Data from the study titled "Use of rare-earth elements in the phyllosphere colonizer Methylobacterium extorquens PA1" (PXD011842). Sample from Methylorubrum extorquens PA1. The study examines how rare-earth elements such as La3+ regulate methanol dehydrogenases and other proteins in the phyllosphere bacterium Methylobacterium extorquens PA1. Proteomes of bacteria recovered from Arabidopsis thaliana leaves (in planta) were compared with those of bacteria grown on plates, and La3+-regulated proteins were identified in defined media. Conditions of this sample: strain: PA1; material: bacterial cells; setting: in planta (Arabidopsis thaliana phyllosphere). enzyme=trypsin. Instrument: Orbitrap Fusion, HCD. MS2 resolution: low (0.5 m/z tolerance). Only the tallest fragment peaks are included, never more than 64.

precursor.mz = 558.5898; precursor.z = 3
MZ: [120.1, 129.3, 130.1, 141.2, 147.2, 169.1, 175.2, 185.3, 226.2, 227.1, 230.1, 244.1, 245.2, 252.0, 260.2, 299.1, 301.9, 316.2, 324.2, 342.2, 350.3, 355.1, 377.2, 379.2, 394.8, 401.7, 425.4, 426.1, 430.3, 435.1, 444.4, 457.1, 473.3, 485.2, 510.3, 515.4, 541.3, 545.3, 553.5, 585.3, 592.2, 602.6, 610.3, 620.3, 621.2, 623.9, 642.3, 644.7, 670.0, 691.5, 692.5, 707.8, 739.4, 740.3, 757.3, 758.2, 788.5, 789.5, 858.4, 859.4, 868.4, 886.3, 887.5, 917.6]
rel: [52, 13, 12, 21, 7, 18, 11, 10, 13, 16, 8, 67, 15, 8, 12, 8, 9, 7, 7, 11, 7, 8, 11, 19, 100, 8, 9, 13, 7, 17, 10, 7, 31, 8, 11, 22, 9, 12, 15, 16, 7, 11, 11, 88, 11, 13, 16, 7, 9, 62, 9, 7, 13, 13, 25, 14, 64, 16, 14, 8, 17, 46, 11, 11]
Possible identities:
  FGHNEGDEPAFTQPK - high, 99%
Calculated mass: 1672.7481 Da
Precursor error: -0.3 ppm
Explained intensity: 62%
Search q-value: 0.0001
Stretches of unproven order: F1-H3, N4-E5, T12-Q13
Peak labels:
120.1	immonium F
147.2	y1
226.2	y2-H2O
244.1	y2
324.2	b3-H2O
342.2	b3
355.1	y3-NH3
379.2	b7²⁺
394.8	y7²⁺
473.3	y4
545.3	y10²⁺
585.3	b5
592.2	b11-H2O²⁺
620.3	y5
621.2	y5 isotope
642.3	b6
691.5	y6
692.5	y6 isotope
757.3	b7
758.2	b7 isotope
788.5	y7
789.5	y7 isotope
886.3	b8
887.5	b8 isotope
917.6	y8